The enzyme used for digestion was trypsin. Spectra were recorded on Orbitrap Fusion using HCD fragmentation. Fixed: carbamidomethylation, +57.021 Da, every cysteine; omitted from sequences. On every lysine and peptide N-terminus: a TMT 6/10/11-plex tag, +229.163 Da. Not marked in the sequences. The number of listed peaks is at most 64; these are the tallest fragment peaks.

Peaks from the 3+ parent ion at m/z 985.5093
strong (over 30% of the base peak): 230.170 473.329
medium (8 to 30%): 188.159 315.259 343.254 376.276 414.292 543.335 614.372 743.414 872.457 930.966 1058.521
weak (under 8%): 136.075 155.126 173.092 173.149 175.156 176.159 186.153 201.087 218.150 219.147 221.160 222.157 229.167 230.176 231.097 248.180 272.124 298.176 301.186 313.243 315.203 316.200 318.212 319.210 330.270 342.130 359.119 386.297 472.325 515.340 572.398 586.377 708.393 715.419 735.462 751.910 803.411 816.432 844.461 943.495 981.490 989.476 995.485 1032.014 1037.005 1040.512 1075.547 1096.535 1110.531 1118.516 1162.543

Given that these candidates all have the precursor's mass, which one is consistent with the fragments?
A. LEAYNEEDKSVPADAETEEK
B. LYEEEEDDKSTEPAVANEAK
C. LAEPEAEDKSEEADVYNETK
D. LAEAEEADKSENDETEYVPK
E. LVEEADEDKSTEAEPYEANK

Answer: D (LAEAEEADKSENDETEYVPK).

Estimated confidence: high
Peak labels: 136.075: immonium Y | 173.092: int(AE-CO) | 201.087: int(AE) | 230.170: intact tag | 231.097: int(ET) | 272.124: int(AEA) | 315.259: a1 | 343.254: b1 | 359.119: int(END) | 376.276: y1 | 386.297: a2 | 414.292: b2 | 473.329: y2 | 515.340: a3 | 543.335: b3 | 572.398: y3 | 586.377: a4 | 614.372: b4 | 708.393: b9^2+ | 715.419: a5 | 735.462: y4 | 743.414: b5 | 751.910: b10^2+ | 816.432: b11^2+ | 844.461: a6 | 872.457: b6 | 930.966: b13^2+ | 943.495: b7 | 995.485: b14^2+ | 1037.005: b15-H2O^2+ | 1040.512: b8-H2O | 1058.521: b8 | 1110.531: b16^2+